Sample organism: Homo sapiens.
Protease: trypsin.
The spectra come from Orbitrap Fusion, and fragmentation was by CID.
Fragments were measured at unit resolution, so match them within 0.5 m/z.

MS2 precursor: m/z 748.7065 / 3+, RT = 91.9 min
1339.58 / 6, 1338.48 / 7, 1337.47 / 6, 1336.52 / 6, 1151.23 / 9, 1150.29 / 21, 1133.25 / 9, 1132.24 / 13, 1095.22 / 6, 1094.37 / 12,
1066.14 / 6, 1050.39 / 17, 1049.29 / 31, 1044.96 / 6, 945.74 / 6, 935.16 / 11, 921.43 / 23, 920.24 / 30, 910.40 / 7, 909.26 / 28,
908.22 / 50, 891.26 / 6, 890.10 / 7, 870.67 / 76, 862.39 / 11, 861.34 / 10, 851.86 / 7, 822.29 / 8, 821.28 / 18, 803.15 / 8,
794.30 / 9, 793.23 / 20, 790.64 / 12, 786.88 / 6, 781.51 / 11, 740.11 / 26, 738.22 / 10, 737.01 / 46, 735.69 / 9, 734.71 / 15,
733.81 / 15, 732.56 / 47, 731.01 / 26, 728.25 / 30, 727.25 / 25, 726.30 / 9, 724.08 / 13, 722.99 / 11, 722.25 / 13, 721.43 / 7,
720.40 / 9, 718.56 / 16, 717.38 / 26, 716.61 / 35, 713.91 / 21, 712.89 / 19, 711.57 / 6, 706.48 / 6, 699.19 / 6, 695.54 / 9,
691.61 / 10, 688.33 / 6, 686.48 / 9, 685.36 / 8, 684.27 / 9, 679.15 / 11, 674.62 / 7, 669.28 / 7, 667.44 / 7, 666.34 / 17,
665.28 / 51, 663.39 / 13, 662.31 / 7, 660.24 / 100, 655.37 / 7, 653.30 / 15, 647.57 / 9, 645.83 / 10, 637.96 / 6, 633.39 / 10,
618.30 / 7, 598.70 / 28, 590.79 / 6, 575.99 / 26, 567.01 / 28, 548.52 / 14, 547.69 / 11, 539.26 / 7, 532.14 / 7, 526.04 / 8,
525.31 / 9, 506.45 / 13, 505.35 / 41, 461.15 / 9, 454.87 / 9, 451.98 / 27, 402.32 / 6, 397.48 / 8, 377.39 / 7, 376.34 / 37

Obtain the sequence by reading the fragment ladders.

Converting the precursor at m/z 748.7065 (3+) to neutral mass gives 2243.098 Da.

Here is the y series, read from the C-terminus and starting from water plus a proton (19.018):
y1 376.34: +357.32 = K(+229.16)
y2 505.35: +129.01 = E
y3 665.28: +159.93 = C(+57.02)
y4 793.23: +127.95 = Q
y5 908.22: +114.99 = D
y6 1094.37: +186.15 = W
From the last y ion up to MH+: 1149.73 = an unassigned stretch

Starting from a proton (1.007), the b series reads from the N-terminus:
b? 633.39: +632.38 = an unassigned stretch
b? 720.40: +87.01 = S
b? 821.28: +100.88 = T
b? 920.24: +98.96 = V
b? 1049.29: +129.05 = E
b? 1150.29: +101.00 = T
b? 1336.52: +186.23 = W

Putting the steps together: <gap 632.38>STVETWDQC(+57.02)EK(+229.16). This is not a full sequence.

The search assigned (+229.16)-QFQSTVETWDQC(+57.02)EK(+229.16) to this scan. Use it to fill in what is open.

The gap of 632.38 is (+229.16)-QFQ, calculated 632.349.
The whole peptide comes to 2243.093 Da, against 2243.098 measured.

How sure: confident
Matched peaks: 376.34 -> y1; 505.35 -> y2; 665.28 -> y3; 793.23 -> y4; 908.22 -> y5; 1094.37 -> y6; 547.69 -> y6++; 633.39 -> b3; 720.40 -> b4; 821.28 -> b5; 920.24 -> b6; 1049.29 -> b7; 525.31 -> b7++; 1150.29 -> b8; 575.99 -> b8++; 1336.52 -> b9; 726.30 -> b10++; 861.34 -> b12-H2O++ or y12-H2O++; 870.67 -> y12++ or b12++; 377.39 -> y1 iso1; 506.45 -> y2 iso1; 666.34 -> y3 iso1; 794.30 -> y4 iso1; 822.29 -> b5 iso1; 909.26 -> y5 iso1; 1050.39 -> b7 iso1; 1095.22 -> y6 iso1; 1151.23 -> b8 iso1